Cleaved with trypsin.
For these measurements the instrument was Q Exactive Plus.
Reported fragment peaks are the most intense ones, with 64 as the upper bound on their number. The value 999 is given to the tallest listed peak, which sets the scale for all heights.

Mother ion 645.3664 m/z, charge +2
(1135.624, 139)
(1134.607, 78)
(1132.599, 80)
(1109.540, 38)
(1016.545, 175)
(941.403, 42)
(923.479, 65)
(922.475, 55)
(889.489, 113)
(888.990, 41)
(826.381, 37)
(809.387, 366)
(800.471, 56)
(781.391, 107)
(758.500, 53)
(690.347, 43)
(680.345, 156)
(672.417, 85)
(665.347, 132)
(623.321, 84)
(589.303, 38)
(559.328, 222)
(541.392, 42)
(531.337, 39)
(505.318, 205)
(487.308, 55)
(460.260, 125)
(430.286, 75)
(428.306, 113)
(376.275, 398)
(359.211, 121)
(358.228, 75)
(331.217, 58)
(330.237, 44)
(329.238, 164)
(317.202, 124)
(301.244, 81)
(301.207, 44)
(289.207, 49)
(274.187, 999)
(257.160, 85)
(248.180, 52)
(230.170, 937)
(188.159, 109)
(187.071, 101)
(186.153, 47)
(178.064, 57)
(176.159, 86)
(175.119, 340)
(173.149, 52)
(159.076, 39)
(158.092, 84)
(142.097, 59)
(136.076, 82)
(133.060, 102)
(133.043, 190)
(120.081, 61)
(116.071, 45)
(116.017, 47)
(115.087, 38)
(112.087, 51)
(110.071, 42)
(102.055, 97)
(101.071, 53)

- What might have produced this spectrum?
  (+229.16)-SLELQTDVR
Certainty: near certain
Other possibilities: none

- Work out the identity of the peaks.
  Q immonium 101.071
E immonium 102.055
R-17 immonium 112.087
y1-17 158.092
y1 175.119
intact tag 230.170
y2-17 257.160
y2 274.187
a1 289.207
b1 317.202
b2 430.286
a3 531.337
b3 559.328
b4 672.417
b5 800.471
b7 1016.545